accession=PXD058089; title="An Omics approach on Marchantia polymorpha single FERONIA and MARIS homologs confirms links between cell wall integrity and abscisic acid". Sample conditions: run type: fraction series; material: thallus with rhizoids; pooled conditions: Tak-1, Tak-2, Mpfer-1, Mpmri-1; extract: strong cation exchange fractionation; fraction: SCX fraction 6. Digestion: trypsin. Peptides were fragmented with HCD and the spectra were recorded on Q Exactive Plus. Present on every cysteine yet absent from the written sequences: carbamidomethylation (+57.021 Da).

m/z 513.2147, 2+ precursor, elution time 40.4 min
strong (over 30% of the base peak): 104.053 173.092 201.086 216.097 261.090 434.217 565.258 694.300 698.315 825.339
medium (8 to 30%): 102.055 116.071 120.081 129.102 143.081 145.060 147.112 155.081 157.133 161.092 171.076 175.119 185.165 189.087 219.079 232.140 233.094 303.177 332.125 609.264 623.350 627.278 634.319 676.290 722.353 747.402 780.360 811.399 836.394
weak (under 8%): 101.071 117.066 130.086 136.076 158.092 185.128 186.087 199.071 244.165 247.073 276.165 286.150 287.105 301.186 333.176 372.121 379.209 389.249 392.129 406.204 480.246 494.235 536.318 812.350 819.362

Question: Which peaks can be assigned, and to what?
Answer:
175.119: y_1 +R
232.140: y_2 +G
303.177: y_3 +A
434.217: y_4 +M
565.258: y_5 +M
694.300: y_6 +E
825.339: y_7 +M
201.086: b_2 +AE
332.125: b_3 +M
158.092: y_1-NH3
286.150: y_3-NH3
676.290: y_6-H2O
173.092: a_2
233.094: internal EM-CO
261.090: internal EM
392.129: internal MEM
102.055: immonium E
104.053: immonium M

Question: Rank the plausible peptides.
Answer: AEMEMMAGR, 99%
Further peaks fit a co-eluting peptide: SGAIAM[Oxidation]FGEK [z=2] - b_2 145.060, y_1 147.112, b_3 216.097, y_3 333.176, y_4 480.246, y_5 627.278, y_6 698.315, y_7 811.399